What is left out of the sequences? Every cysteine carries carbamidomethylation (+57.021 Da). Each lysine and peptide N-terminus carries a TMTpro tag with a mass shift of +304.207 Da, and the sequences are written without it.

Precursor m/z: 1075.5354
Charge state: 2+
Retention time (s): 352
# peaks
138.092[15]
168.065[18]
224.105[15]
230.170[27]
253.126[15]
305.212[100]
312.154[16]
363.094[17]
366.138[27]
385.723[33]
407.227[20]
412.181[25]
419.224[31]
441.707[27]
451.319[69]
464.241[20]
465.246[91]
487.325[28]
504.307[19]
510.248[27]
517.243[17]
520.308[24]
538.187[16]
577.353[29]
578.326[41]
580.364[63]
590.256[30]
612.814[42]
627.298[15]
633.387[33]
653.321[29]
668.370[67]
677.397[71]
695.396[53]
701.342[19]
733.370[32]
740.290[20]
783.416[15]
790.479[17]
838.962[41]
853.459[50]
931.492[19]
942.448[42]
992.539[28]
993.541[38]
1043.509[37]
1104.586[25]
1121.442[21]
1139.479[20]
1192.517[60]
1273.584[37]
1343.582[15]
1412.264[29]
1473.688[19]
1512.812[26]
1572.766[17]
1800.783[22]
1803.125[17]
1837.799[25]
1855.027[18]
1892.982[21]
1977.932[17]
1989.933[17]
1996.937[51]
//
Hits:
1. CIVLSDDTCSDEK [near certain, 99%]
Modifications: only the fixed ones
Share of listed intensity explained: 34%
Backbone bonds with an ion: 10 of 12
Protein match: Transitional endoplasmic reticulum ATPase (VCP, P55072)
Position in protein: 69-81
Taxon: Homo sapiens
Precursor neutral mass: 2149.056 Da
Order not fixed by the main ion series: S5-D6, C9-S10
Peak identities: 305.212 is cleaved tag | 363.094 is int(CSD) | 451.319 is y1 | 465.246 is b1 | 578.326 is b2 | 580.364 is y2 | 677.397 is b3 | 695.396 is y3 | 790.479 is b4 | 942.448 is y5 | 992.539 is b6 | 1043.509 is y6 | 1343.582 is y9-NH3 | 1473.688 is y10 | 1572.766 is y11

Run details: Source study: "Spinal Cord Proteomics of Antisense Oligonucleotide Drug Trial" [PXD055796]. Sample origin: Homo sapiens. Conditions of this sample: run type: fraction series; material: spinal cord tissue; extract: high-pH reversed-phase peptide fraction; fraction: 60. Digestion enzyme: trypsin. Run on Orbitrap Astral, fragmented with HCD.